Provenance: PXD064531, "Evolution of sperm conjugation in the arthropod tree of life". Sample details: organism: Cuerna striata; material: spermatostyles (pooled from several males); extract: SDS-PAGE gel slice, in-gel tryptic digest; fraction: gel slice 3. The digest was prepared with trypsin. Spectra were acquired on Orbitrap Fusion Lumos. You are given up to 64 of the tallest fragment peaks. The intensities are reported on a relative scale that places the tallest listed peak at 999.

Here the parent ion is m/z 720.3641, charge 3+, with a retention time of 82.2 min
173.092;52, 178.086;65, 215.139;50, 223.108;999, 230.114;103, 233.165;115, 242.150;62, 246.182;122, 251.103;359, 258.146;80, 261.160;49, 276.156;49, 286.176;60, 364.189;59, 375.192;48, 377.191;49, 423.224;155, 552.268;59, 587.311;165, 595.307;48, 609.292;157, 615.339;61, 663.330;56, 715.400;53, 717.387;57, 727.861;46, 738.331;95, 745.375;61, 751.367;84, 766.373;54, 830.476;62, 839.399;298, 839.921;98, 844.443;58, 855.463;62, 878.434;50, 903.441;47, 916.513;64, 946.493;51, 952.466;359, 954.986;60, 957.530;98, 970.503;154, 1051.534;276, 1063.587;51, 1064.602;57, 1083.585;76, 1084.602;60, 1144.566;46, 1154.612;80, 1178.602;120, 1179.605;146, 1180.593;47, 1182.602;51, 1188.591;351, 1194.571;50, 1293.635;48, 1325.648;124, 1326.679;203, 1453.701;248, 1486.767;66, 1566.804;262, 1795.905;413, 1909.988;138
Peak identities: y2 = 276.16, y3 = 423.22, y4 = 552.27, y5 = 609.29, y6 = 738.33, y8 = 952.47, y9 = 1051.53, y10 = 1188.59, y11 = 1325.65, y11²⁺ = 663.33, y13 = 1453.70, y14 = 1566.80, y16 = 1795.91, y17²⁺ = 954.99, b2 = 251.10, b3 = 364.19, y2-H2O = 258.15, y17-NH3²⁺ = 946.49, b11-H2O²⁺ = 595.31, a2 = 223.11, internal LT = 215.14, internal TQ = 230.11, internal QL = 242.15
Call: SYLTQLGAHHVLTEGEFEK
ID confidence: 99%
Mods: none
Elemental formula: C97H147N25O31
Precursor mass error: +0.5 ppm
Source protein: Enoyl-[acyl-carrier-protein] reductase, mitochondrial (g.20942, A0A1B6EQ08)
Observed mass: 2158.070 Da
Order not fixed by the main ion series: S1-Y2, T4-Q5, G7-A8, L12-T13, E18-K19